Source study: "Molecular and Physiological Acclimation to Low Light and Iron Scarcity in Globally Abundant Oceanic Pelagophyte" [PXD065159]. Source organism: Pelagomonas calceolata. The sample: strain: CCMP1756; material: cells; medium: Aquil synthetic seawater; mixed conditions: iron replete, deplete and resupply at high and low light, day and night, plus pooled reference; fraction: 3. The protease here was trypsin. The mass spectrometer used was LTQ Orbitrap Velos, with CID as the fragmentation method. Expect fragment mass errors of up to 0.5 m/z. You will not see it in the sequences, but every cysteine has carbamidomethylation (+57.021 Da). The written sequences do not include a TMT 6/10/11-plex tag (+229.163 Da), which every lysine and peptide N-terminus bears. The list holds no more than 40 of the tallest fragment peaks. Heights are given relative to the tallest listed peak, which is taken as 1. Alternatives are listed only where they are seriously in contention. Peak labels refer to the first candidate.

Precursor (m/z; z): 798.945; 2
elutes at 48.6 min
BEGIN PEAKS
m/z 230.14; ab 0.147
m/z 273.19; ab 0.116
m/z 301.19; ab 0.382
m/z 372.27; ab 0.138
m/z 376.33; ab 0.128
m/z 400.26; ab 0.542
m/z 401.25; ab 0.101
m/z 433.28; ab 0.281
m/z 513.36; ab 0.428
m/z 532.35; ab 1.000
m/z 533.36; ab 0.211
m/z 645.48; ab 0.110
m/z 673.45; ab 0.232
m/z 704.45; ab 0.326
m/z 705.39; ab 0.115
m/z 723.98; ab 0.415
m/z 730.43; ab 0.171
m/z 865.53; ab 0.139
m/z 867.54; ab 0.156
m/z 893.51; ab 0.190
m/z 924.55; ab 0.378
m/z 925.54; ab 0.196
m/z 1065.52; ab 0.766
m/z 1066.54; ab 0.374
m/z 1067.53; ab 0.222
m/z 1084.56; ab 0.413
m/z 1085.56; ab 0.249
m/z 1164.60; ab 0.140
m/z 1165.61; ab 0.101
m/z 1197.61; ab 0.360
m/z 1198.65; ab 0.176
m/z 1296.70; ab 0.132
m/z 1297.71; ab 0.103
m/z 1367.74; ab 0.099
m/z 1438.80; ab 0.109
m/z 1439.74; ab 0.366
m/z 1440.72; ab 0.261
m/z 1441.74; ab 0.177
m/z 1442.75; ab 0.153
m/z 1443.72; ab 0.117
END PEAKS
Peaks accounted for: 376.33 is y1; 433.28 is y2; 532.35 is y3; 704.45 is y5; 867.54 is y6; 924.55 is y7; 1084.56 is y8; 1197.61 is y9; 1296.70 is y10; 301.19 is b1; 400.26 is b2; 513.36 is b3; 673.45 is b4; 730.43 is b5; 893.51 is b6; 1065.52 is b8; 1164.60 is b9; 273.19 is a1; 372.27 is a2; 645.48 is a4; 865.53 is a6; 401.25 is b2 isotope; 533.36 is y3 isotope; 705.39 is y5 isotope; 925.54 is y7 isotope; 1066.54 is b8 isotope; 1085.56 is y8 isotope; 1165.61 is b9 isotope; 1198.65 is y9 isotope; 1297.71 is y10 isotope
Candidate: AVICGYGDVGK
Chance of being right: 99%
Alternatives: none found
Elemental formula: C65[13C]8H119N15[15N]2O20S; Matched intensity: 80%; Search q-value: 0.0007; Observed mass: 1595.875 Da